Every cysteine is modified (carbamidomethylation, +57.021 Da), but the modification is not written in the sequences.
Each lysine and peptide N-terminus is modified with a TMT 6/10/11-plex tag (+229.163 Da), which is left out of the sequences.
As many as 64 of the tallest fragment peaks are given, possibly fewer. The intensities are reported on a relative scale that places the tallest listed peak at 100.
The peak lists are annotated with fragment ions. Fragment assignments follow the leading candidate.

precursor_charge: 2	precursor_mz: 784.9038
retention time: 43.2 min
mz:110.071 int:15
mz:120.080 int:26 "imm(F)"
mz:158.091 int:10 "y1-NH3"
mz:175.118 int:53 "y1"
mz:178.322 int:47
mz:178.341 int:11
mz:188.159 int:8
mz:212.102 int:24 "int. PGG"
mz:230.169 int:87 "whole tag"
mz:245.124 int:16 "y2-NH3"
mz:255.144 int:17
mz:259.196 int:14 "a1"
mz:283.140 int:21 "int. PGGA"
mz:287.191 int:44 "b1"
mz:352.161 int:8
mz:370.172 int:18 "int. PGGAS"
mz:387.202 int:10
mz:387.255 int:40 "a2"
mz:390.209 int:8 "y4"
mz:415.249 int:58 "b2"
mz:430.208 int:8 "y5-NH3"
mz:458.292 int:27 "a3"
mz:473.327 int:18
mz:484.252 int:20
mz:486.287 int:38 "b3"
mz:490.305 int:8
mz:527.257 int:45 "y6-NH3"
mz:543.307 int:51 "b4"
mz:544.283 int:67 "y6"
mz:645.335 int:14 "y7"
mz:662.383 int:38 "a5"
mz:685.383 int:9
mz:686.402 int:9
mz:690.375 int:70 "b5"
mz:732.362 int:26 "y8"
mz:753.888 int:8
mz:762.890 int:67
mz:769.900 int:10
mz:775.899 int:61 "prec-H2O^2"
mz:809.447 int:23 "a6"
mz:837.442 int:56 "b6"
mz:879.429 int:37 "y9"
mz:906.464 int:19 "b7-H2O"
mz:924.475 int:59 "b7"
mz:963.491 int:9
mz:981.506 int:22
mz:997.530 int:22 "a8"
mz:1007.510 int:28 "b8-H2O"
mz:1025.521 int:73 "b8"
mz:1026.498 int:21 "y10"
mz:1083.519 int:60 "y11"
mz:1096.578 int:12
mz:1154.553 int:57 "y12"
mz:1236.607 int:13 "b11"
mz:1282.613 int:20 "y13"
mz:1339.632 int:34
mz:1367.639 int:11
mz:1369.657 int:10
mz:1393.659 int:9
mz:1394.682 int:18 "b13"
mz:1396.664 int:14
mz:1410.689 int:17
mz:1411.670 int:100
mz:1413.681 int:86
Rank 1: GQAGFFSTPGGASR [99%]
Modified residues: only the fixed ones | Molecular formula: C66[13C]4H106N19[15N]O21 | Error: -1.0 ppm | Source protein: Exocyst complex component 8 (EXOC8, Q8IYI6) | Measured neutral mass: 1567.793 Da | Order taken from the database: P9-G10, A12-S13

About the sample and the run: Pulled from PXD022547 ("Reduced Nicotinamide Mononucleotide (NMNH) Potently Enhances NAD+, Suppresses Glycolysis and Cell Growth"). In terms of species, the sample is from Homo sapiens. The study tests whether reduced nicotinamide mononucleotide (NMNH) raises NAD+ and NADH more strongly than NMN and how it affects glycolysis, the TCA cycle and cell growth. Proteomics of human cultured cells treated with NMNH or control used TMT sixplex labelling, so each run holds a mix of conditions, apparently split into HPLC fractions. The sample: material: cultured cells. Proteins were cut into peptides with trypsin. Fragmentation was carried out by HCD, with Orbitrap Fusion Lumos as the instrument.